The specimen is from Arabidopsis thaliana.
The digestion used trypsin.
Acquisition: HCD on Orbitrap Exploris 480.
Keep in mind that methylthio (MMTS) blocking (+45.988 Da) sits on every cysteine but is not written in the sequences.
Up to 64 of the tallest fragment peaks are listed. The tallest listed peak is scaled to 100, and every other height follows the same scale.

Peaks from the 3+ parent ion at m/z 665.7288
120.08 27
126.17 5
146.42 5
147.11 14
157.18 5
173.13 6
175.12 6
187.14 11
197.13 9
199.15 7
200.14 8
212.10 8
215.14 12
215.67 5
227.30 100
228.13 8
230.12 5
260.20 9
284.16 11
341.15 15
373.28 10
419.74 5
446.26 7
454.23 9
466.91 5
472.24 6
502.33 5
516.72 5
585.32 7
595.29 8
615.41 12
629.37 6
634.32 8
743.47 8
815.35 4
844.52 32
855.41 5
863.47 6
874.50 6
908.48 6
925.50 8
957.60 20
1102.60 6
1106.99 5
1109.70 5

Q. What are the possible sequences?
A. LTSLPNELGLLTQLEILK
Certainty: confident, 99%
Next best: none in contention

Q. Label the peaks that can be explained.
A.
y1 +K 147.11
y2 +L 260.20
y3 +I 373.28
y3++ 187.14
y4 +E 502.33
y5 +L 615.41
y6 +Q 743.47
y7 +T 844.52
y8 +L 957.60
b2 +LT 215.14
b9 925.50
y10-H2O 1109.70
b2-H2O 197.13
b3-H2O 284.16
b9-NH3 908.48
internal PNE 341.15
internal LPNE 454.23
internal TQLE 472.24

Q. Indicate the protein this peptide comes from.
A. LRR repeats and ubiquitin-like domain-containing protein At2g30105 (At2g30105, P0C895), residues 237 to 254 (not unique: other genes encoding it, 3).

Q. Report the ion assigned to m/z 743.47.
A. mz=743.47; ion=y6; description=the last 6 residues (QLEILK), charge 1+

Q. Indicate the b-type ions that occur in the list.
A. b2 and b9.

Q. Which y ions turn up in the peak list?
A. y1, y2, y3, y4, y5, y6, y7 and y8.